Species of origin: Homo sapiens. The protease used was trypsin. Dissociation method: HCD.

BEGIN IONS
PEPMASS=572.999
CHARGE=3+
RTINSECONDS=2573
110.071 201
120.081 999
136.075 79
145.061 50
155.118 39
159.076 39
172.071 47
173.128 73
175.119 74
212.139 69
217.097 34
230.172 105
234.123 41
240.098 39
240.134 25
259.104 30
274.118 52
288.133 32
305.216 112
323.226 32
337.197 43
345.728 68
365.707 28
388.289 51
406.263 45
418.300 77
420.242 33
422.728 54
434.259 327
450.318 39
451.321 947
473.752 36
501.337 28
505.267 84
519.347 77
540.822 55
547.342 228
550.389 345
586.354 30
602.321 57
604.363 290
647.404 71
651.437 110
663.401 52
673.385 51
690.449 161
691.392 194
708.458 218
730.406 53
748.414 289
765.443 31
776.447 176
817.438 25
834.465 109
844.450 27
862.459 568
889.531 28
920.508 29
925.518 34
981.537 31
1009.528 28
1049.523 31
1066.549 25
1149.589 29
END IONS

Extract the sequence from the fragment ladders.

Neutral precursor mass: 1715.975 Da, from m/z 572.999 at charge 3+.

y series, reading in from the C-terminus, initial value water plus a proton (19.018):
y1 451.321: +432.303 = K(+304.21)
y2 550.389: +99.068 = V
y3 651.437: +101.048 = T
y4 708.458: +57.021 = G
Intact peptide (MH+) less the final y ion: 1008.52 = unidentified residues

Here is the b series, read from the N-terminus and starting from a proton (1.007):
b1 434.259: +433.252 = E with the terminal +304.21
b2 547.342: +113.083 = L/I
b3 604.363: +57.021 = G
b4 691.392: +87.029 = S
b5 748.414: +57.022 = G
b6 862.459: +114.045 = N
b7 1009.528: +147.069 = F
b8 1066.549: +57.021 = G
Remaining mass between the last b ion and MH+ - H2O: 632.42 = unidentified residues

The matched sequence, (tmtpro)-ELGSGNFGTVK(tmtpro), has a theoretical mass of 1715.970 Da. Caveat: nothing in these steps tells L from I.

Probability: 99%
Fragment matches: 120.081 [Imm-F] | 145.061 [int GS] | 159.076 [int GT] | 172.071 [int GN] | 259.104 [int SGN] | 305.216 [tag ion] | 345.728 [y4-H2O^2+] | 406.263 [a1] | 434.259 [b1] | 451.321 [y1] | 519.347 [a2] | 547.342 [b2] | 550.389 [y2] | 586.354 [b3-H2O] | 604.363 [b3] | 651.437 [y3] | 663.401 [a4] | 673.385 [b4-H2O] | 690.449 [y4-H2O] | 691.392 [b4] | 708.458 [y4] | 730.406 [b5-H2O] | 748.414 [b5] | 834.465 [a6] | 844.450 [b6-H2O] | 862.459 [b6] | 981.537 [a7] | 1009.528 [b7] | 1049.523 [b8-NH3] | 1066.549 [b8] | 1149.589 [b9-H2O]